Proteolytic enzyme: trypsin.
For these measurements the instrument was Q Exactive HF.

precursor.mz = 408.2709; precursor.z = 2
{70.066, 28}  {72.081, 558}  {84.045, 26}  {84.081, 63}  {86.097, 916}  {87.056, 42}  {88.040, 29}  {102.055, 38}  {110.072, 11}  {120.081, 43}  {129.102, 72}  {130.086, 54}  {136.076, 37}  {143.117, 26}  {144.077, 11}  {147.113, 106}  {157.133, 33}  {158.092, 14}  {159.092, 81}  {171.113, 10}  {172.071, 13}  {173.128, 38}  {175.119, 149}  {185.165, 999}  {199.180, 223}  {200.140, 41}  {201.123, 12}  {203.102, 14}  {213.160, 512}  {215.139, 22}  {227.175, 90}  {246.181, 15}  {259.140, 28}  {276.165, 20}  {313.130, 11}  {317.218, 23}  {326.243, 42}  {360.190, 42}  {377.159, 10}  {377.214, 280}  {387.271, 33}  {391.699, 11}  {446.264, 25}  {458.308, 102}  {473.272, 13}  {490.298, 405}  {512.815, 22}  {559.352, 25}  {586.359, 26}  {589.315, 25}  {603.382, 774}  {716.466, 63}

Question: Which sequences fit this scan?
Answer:
  VLLITTR [0.95]

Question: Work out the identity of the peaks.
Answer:
a2 185.165
imm(L/I) 86.097
y5 603.382
imm(V) 72.081
b2 213.160
y4 490.298
y3 377.214
int(LL-CO) 199.180
y1 175.119
int(LL) 227.175
y6 716.466
y3-NH3 360.190
b3 326.243
y2-NH3 259.140
y5-NH3 586.359
int(IT) 215.139
y2 276.165
y1-NH3 158.092
int(TT) 203.102
y4-NH3 473.272

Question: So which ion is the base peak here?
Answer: m/z 185.165, ion a2, the first 2 residues (VL), charge 1+, minus CO.

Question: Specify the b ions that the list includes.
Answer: b2 and b3.